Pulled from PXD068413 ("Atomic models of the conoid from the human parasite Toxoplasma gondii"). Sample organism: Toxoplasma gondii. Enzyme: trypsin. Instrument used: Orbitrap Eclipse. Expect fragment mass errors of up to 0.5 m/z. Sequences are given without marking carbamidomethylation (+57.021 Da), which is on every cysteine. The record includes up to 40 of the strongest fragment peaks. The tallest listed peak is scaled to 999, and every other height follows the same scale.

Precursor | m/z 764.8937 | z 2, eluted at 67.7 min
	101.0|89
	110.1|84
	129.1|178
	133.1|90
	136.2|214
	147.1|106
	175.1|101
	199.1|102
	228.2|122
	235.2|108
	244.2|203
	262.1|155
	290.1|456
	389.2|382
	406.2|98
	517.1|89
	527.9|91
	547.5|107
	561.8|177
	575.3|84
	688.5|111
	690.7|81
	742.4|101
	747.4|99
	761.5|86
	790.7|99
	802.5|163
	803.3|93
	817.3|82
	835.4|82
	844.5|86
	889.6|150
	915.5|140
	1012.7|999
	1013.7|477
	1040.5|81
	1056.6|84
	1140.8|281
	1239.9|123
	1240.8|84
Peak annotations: 175.1 [y1 +R], 575.3 [y5], 688.5 [y6 +I], 802.5 [y7 +N], 915.5 [y8 +L], 1012.7 [y9 +P], 1140.8 [y10 +Q], 1239.9 [y11 +V], 290.1 [b2 +CE], 389.2 [b3 +V], 517.1 [b4 +Q], 561.8 [y10-H2O++], 133.1 [a1], 262.1 [a2], 803.3 [y7 iso1], 1013.7 [y9 iso1], 1240.8 [y11 iso1]
Top hit: CEVQPLNISAIER, probability 50% / CEVQPLNLSAIER, probability 50%
I/L variants: identical fragment masses.